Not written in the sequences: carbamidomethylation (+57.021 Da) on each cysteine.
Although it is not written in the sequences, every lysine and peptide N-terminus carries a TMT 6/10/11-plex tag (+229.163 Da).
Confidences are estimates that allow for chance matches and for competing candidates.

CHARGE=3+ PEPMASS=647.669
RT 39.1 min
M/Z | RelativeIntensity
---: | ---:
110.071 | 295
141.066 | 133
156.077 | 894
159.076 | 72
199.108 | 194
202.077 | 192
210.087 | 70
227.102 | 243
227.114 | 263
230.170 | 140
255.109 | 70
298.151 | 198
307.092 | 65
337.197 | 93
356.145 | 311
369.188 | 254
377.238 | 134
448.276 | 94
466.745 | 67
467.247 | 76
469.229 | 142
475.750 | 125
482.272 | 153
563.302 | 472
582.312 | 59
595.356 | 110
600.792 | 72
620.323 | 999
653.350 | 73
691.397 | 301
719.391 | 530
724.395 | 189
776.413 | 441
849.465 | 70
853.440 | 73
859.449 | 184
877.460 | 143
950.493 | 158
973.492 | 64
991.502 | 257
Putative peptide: FADGVGTNPEELLAAAH
ID confidence: very high, 99%
Chemical formula: C83[13C]4H134N21[15N]O28 | Share of listed intensity explained: 93% | Backbone bonds with an ion: 16 of 16 | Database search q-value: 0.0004 | Termini: one end was not made by the enzyme | Order not shown by the fragments: none
Peak annotations:
H immonium 110.071
internal GT-18 141.066
y(1) 156.077
internal GT 159.076
internal PE-28 199.108
internal PE 227.102
y(2) 227.114
whole tag 230.170
y(3) 298.151
internal PEE 356.145
y(4) 369.188
b(1) 377.238
b(2) 448.276
y(9)-18^2 466.745
y(9)-18^2 13C 467.247
internal PEEL 469.229
y(9)^2 475.750
y(5) 482.272
b(3) 563.302
internal PEELL 582.312
y(6) 595.356
b(4) 620.323
internal PEELLA 653.350
a(5) 691.397
b(5) 719.391
y(7) 724.395
b(6) 776.413
a(7) 849.465
y(8) 853.440
b(7)-18 859.449
b(7) 877.460
y(9) 950.493
b(8)-18 973.492
b(8) 991.502

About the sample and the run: The analysed material came from Chryseobacterium sp. P567. Sample conditions: strain: WX1; material: cells; time: 24 h; medium: doxycycline degradation medium. The protease here was trypsin. Instrument used: Orbitrap Exploris 480. Fragmentation used: HCD.